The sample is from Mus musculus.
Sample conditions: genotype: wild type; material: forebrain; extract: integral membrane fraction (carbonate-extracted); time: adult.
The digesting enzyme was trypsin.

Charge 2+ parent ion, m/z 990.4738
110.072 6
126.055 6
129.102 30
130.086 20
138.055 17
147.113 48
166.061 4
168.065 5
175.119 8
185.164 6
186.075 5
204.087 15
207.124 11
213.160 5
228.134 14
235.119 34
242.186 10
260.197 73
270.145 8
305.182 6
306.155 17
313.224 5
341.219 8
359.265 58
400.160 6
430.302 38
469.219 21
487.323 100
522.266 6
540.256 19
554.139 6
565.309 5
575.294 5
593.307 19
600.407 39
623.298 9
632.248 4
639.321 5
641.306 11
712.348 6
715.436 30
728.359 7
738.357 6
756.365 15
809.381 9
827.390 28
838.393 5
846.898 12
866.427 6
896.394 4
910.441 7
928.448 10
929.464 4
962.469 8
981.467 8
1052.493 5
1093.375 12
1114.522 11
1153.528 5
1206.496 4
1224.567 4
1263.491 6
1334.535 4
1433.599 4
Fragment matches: {"y1 +K": 147.113, "y2 +L": 260.197, "y3 +V": 359.265, "y4 +A": 430.302, "y5 +G": 487.323, "y6 +L": 600.407, "y7 +D": 715.436, "y8 +C(triox)": 866.427, "y10 +AD": 1052.493, "y12 +AT": 1224.567, "y16++": 846.898, "b5": 522.266, "b6 +A": 593.307, "b7 +Y": 756.365, "b9 +AT": 928.448, "b11 +AD": 1114.522, "y1-H2O": 129.102, "y1-NH3": 130.086, "y2-H2O": 242.186, "b3-H2O": 270.145, "b6-H2O": 575.294, "b7-H2O": 738.357, "b9-H2O": 910.441, "a6": 565.309, "internal VL-CO": 185.164, "internal PH-CO": 207.124, "internal VL": 213.160, "internal GAV": 228.134, "internal PH": 235.119, "internal PHA": 306.155, "internal LGAV": 341.219, "internal PHAY": 469.219, "internal PHAYA": 540.256, "internal PHAYAT": 641.306, "imm(H)": 110.072}
ID: STVPHAYATADC(triox)DLGAVLK
Match probability: 90%
Modified residues: trioxidation on C12 | Chemical formula: C84H134N22O31S | Precursor error: +1.2 ppm | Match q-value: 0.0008 | Source protein: Pyruvate dehydrogenase protein X component, mitochondrial (Pdhx, Q8BKZ9) | Location: 296-314 | Protein's organism: Mus musculus | Order taken from the database: S1-V3, P4-H5, A8-T9, A10-D11